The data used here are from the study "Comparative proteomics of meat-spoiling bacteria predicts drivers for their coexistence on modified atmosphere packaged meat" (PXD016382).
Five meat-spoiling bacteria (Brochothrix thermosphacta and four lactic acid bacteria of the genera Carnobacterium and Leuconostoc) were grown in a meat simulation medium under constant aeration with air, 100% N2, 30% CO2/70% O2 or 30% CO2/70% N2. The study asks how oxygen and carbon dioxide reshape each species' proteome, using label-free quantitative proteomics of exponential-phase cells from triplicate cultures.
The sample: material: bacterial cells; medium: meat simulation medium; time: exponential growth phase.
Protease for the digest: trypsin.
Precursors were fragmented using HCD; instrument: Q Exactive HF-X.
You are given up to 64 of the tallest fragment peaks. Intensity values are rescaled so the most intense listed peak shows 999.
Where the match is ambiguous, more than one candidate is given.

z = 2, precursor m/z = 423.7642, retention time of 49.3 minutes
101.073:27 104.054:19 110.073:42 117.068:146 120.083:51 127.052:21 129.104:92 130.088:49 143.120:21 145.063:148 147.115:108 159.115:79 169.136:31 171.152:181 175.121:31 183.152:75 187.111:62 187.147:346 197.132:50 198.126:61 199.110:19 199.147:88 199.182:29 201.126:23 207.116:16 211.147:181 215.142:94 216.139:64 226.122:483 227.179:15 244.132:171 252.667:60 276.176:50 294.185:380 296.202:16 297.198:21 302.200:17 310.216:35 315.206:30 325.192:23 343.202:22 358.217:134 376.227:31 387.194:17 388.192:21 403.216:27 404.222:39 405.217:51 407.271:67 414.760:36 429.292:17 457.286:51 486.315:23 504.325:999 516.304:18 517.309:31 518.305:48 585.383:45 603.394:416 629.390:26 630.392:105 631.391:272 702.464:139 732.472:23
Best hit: GSVVPLFK
Probability correct: 0.99
Competing matches: n/a
Molecular formula: C41H67N9O10
Calculated monoisotopic mass: 845.5011 Da
Mass error: +15.1 ppm
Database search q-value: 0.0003
Observed mass: 845.514 Da
Interpreted peaks: 117.068 -> a2+; 120.083 -> imm. F; 127.052 -> b2-H2O+; 129.104 -> y1-H2O+; 130.088 -> y1-NH3+; 145.063 -> b2+; 147.115 -> y1+; 159.115 -> int SV-CO; 169.136 -> int VP-CO; 171.152 -> int VV-CO; 183.152 -> int PL-CO; 187.111 -> int SV; 197.132 -> int VP; 199.147 -> int VV; 211.147 -> int PL; 216.139 -> a3+; 226.122 -> b3-H2O+; 244.132 -> b3+; 252.667 -> y4++; 276.176 -> y2-H2O+; 294.185 -> y2+; 296.202 -> int VVP; 302.200 -> y5++; 310.216 -> int VPL; 315.206 -> a4+; 325.192 -> b4-H2O+; 343.202 -> b4+; 358.217 -> int PLF; 407.271 -> y3+; 414.760 -> p-H2O++; 457.286 -> int VPLF; 486.315 -> y4-H2O+; 504.325 -> y4+; 603.394 -> y5+; 702.464 -> y6+